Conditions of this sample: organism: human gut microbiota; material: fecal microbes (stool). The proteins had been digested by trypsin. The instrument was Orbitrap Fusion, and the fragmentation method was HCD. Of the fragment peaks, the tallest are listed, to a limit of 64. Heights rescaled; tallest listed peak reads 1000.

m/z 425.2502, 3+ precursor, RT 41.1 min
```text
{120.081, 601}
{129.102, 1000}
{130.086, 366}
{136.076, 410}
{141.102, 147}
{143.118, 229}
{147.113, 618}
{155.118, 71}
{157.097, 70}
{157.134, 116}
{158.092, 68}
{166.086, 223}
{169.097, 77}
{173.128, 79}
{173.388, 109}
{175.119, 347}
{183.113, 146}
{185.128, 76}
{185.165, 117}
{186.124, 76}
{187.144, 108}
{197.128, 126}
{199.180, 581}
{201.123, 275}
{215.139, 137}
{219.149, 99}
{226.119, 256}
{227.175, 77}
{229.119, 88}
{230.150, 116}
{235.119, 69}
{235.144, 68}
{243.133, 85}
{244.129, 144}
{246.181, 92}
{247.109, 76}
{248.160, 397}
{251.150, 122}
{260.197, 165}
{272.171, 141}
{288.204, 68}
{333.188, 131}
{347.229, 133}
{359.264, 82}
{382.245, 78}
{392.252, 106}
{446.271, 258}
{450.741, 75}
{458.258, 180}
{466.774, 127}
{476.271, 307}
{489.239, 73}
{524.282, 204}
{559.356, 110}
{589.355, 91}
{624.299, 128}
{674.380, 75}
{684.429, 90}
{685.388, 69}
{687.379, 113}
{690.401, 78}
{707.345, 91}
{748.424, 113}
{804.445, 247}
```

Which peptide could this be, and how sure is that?
LIDKNTIEVTK
How sure: 0.99

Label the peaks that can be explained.
129.102  y1-H2O+
130.086  y1-NH3+
147.113  y1+
199.180  a2+
227.175  b2+
230.150  y2-H2O+
248.160  y2+
347.229  y3+
458.258  y4-H2O+
466.774  y8++
476.271  y4+
524.282  y9++
589.355  y5+
685.388  b6+
690.401  y6+
804.445  y7+